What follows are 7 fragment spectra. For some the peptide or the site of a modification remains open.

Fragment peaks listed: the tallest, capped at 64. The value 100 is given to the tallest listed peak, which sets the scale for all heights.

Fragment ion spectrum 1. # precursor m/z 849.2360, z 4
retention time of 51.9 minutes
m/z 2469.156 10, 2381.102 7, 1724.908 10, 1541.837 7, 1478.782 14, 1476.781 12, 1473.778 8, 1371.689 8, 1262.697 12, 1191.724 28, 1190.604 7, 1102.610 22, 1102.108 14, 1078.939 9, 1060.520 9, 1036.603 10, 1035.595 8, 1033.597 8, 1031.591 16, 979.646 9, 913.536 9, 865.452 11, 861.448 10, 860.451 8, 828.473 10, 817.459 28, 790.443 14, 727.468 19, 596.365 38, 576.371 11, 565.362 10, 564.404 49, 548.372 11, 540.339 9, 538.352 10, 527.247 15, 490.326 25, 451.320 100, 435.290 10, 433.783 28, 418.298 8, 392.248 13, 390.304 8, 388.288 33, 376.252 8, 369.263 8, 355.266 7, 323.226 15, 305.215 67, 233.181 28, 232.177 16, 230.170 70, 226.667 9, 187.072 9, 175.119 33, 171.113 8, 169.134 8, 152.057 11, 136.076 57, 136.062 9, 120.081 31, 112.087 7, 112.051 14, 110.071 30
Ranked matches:
- [TMTpro]-K[TMTpro]ELPDPSQRPLGEPSAGLGEYLK[TMTpro] [90%]
Labelled peaks: 112.087 -> imm(R-17) | 136.076 -> imm(Y) | 305.215 -> cleaved tag | 369.263 -> b(1)^2+ | 433.783 -> b(2)^2+ | 451.320 -> y(1) | 490.326 -> b(3)^2+ | 564.404 -> y(2) | 596.365 -> b(5)^2+ | 727.468 -> y(3) | 913.536 -> y(5) | 979.646 -> b(3) | 1102.108 -> y(18)^2+ | 1102.610 -> y(18)^2+ 13C | 1191.724 -> b(5)

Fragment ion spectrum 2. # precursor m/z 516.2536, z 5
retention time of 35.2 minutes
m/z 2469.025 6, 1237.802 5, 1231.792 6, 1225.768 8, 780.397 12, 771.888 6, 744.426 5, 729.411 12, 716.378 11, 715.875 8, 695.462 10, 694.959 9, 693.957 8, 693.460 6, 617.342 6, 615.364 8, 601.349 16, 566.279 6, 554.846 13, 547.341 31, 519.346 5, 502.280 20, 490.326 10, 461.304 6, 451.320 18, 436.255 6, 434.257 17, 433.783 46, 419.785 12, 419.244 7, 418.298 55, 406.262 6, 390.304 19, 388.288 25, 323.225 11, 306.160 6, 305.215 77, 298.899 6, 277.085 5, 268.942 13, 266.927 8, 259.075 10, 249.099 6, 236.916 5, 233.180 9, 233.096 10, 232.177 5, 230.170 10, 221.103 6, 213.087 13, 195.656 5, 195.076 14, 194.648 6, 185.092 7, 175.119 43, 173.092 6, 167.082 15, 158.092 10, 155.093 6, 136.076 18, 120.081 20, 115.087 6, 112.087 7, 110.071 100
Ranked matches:
- [TMTpro]-LEMEM[Oxidation]EAARHEHQVM[Oxidation]LMR [45%]
- [TMTpro]-LEM[Oxidation]EMEAARHEHQVM[Oxidation]LMR [45%]
Positional isomers that this scan does not fully resolve.
Labelled peaks for the leading candidate: 110.071 -> imm(H) | 112.087 -> imm(R-17) | 158.092 -> y(1)-17 | 175.119 -> y(1) | 305.215 -> cleaved tag | 306.160 -> y(2) | 390.304 -> a(1) | 418.298 -> b(1) | 419.244 -> y(3) | 502.280 -> y(4)-64 | 519.346 -> a(2) | 547.341 -> b(2) | 566.279 -> y(4) | 601.349 -> y(5)-64 | 729.411 -> y(6)-64

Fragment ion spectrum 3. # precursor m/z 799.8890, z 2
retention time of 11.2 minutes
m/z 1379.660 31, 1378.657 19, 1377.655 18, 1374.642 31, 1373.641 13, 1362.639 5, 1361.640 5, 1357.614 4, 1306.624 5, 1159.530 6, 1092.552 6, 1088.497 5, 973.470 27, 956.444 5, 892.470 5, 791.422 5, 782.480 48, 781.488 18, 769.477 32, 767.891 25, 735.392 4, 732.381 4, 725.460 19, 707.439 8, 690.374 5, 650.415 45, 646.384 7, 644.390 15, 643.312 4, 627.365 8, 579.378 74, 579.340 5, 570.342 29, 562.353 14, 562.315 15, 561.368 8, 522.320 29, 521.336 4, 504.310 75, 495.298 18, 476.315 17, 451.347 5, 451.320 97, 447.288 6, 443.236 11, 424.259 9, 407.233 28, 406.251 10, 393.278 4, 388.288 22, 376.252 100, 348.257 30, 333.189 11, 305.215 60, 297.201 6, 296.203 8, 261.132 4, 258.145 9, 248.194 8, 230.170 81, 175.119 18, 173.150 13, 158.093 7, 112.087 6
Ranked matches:
- [TMTpro]-AADQTTAEQGM[Oxidation]R [99%]
Labelled peaks: 112.087 -> imm(R-17) | 158.093 -> y(1)-17 | 175.119 -> y(1) | 305.215 -> cleaved tag | 348.257 -> a(1) | 376.252 -> b(1) | 443.236 -> y(4)-64 | 447.288 -> b(2) | 562.315 -> b(3) | 643.312 -> y(6)-64 | 690.374 -> b(4) | 767.891 -> precursor-64^2+ | 791.422 -> b(5) | 892.470 -> b(6) | 973.470 -> y(9)-64 | 1088.497 -> y(10)-64 | 1092.552 -> b(8) | 1159.530 -> y(11)-64

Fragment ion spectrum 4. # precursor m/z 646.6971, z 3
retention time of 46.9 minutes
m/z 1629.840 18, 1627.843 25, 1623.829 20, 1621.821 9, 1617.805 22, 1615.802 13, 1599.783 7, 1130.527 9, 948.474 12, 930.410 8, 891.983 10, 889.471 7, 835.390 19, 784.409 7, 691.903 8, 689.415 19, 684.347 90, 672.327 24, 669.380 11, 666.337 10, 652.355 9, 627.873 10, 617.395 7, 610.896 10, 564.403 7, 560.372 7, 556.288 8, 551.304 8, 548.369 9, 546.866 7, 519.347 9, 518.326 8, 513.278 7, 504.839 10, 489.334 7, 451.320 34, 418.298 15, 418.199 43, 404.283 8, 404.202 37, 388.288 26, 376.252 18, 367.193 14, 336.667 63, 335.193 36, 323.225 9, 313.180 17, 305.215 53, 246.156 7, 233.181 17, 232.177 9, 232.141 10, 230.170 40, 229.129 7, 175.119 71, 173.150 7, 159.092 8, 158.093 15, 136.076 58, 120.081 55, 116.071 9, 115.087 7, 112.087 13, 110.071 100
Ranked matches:
- [TMTpro]-AK[TMTpro]SLMDQYFAR [99%]
Labelled peaks: 112.087 -> imm(R-17) | 120.081 -> imm(F) | 136.076 -> imm(Y) | 158.093 -> y(1)-17 | 175.119 -> y(1) | 229.129 -> y(2)-17 | 246.156 -> y(2) | 305.215 -> cleaved tag | 376.252 -> b(1) | 504.839 -> b(4)^2+ | 556.288 -> y(4) | 627.873 -> b(6)^2+ | 684.347 -> y(5) | 691.903 -> b(7)^2+ | 930.410 -> y(7) | 1130.527 -> y(9)

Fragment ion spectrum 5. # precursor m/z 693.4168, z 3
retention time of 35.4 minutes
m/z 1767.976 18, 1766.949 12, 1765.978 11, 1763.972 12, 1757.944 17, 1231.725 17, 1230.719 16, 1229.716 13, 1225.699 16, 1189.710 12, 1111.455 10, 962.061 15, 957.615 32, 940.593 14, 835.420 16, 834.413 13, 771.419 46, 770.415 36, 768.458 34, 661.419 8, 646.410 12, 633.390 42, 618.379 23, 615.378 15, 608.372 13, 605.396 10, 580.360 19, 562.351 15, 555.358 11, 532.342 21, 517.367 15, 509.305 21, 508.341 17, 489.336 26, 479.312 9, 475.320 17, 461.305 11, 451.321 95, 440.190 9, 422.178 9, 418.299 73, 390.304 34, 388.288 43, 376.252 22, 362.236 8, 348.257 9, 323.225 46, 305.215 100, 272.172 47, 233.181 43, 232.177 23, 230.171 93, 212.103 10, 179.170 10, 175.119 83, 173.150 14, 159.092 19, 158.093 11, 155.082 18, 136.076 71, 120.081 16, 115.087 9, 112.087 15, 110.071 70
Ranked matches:
- [TMTpro]-GFVTGGADK[TMTpro]SVK[TMTpro] [90%]
Labelled peaks: 120.081 -> imm(F) | 305.215 -> cleaved tag | 362.236 -> b(1) | 451.321 -> y(1) | 509.305 -> b(2) | 608.372 -> b(3)

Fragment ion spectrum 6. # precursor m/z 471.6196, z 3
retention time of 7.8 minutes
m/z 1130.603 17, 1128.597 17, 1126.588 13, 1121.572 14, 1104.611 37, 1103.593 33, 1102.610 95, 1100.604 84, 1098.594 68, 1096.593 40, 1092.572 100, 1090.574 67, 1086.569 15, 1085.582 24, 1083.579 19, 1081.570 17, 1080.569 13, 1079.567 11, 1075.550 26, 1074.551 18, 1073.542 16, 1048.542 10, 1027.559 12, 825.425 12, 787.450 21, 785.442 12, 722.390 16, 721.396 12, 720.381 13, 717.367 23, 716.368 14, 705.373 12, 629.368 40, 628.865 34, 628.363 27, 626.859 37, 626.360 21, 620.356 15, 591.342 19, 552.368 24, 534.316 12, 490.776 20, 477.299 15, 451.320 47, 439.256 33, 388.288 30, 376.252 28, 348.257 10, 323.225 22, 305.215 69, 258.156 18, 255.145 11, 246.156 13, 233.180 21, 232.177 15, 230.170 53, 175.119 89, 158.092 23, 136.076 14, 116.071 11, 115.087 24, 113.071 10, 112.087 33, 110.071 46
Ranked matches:
- [TMTpro]-ATGGNRTK[TMTpro] [90%]
Labelled peaks: 112.087 -> imm(R-17) | 305.215 -> cleaved tag | 348.257 -> a(1) | 376.252 -> b(1) | 451.320 -> y(1) | 477.299 -> b(2) | 534.316 -> b(3) | 552.368 -> y(2) | 591.342 -> b(4)

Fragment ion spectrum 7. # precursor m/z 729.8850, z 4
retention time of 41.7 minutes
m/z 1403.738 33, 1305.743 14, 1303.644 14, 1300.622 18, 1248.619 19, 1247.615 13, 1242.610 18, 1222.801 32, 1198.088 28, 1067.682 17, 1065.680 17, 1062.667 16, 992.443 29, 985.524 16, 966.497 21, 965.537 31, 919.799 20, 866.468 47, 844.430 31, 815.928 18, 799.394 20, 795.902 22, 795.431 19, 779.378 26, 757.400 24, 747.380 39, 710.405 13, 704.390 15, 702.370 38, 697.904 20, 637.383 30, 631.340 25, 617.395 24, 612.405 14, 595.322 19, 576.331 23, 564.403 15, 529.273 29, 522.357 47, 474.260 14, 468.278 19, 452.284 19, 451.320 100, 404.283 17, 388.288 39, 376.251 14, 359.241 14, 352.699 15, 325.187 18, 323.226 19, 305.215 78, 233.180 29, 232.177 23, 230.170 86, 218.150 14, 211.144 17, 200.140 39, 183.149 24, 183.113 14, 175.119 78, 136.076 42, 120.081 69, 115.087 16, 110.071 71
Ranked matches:
- [TMTpro]-VREEEIEVDSRVADNSFDAK[TMTpro] [90%]
Labelled peaks: 120.081 -> imm(F) | 305.215 -> cleaved tag | 404.283 -> b(1) | 451.320 -> y(1) | 474.260 -> b(5)^2+ | 522.357 -> y(2) | 595.322 -> b(7)^2+ | 637.383 -> y(3) | 702.370 -> b(9)^2+ | 757.400 -> y(11)^2+ | 966.497 -> b(14)^2+ | 985.524 -> y(6) | 1198.088 -> b(18)^2+ | 1248.619 -> y(19)-17^2+ | 1403.738 -> b(9)

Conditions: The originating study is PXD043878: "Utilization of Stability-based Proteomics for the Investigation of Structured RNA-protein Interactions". The sample was sourced from Homo sapiens. Recorded for this sample: strain: LNCaP; material: nuclear lysate. The peptides result from digestion with trypsin. Data were collected with HCD fragmentation on Orbitrap Exploris 480.